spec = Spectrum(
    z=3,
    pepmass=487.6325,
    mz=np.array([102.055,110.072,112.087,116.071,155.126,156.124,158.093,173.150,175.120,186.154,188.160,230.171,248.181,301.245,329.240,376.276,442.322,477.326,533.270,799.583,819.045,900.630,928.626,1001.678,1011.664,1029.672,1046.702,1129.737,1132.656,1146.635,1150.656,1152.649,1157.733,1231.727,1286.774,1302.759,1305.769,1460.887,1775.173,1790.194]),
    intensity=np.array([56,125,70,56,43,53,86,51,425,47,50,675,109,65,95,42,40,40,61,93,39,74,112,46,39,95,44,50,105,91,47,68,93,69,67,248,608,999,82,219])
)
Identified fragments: 175.120 y1 +R; 533.270 y4 +TQE; 1132.656 y7 +IK[TMT6plex]E; 329.240 b1 +[TMT6plex]-V; 442.322 b2 +I; 799.583 b3 +K[TMT6plex]; 928.626 b4 +E; 1029.672 b5 +T; 1157.733 b6 +Q; 1286.774 b7 +E; 158.093 y1-NH3; 1011.664 b5-H2O; 301.245 a1; 900.630 a4; 1001.678 a5; 1129.737 a6; 1460.887 prec; 102.055 immonium E; 112.087 immonium R-NH3; 230.171 whole tag
Interpretation: [TMT6plex]-VIK[TMT6plex]ETQER
Reliability: 0.99
Calculated mass: 1459.8764 Da
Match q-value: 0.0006
Protein: Bromodomain-containing protein 8 (BRD8, Q9H0E9)
Residues: 111-118
Protein's organism: Homo sapiens
Measured neutral mass: 1459.876 Da
Order not fixed by the main ion series: none

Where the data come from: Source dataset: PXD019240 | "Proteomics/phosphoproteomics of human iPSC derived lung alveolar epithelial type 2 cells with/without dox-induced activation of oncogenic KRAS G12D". Species: Homo sapiens. Conditions of this sample: strain: iPSC line with NKX2-1 GFP and SFTPC tdTomato reporters; material: iPSC-derived alveolar epithelial type 2 cells; genotype: doxycycline-inducible KRAS G12D in AAVS1; extract: whole proteome; tmt mix: doxycycline vs vehicle. Proteolysis: trypsin. Spectra from Q Exactive HF-X. These are deconvoluted peaks, so an ion of higher charge, the precursor included, can appear at its 1+ m/z.